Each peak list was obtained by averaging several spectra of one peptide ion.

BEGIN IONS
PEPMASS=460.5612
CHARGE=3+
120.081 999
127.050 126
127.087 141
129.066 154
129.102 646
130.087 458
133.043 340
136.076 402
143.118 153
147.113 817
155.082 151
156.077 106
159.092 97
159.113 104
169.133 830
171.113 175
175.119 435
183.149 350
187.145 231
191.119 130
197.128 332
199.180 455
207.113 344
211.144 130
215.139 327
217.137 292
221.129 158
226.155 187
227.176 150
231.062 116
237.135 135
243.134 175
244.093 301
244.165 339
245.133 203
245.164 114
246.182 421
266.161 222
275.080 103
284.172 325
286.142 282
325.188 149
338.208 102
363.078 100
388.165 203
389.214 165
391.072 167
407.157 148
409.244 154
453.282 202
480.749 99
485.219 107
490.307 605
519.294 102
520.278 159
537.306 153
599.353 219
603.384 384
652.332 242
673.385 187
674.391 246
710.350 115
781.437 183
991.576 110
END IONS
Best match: EILGDEADQYVK
P(correct): 99%
Modified residues: none | Formula: C60H94N14O23 | Theoretical neutral mass: 1378.6616 Da | Intensity explained: 28% | Bonds covered: 6 of 11 | Protein: Isoleucine--tRNA ligase (ileS, P00956) | Order taken from the database: E1-I2, L3-A7
Annotated peaks:
129.102  y1-H2O
130.087  y1-NH3
136.076  Imm-Y
147.113  y1
215.139  a2
243.134  b2
246.182  y2
286.142  int LGD
338.208  b3-H2O
407.157  int DQY
409.244  y3
519.294  y4-H2O
520.278  y4-NH3
537.306  y4
652.332  y5

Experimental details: The sample was obtained from Escherichia coli. Fragmentation used: HCD.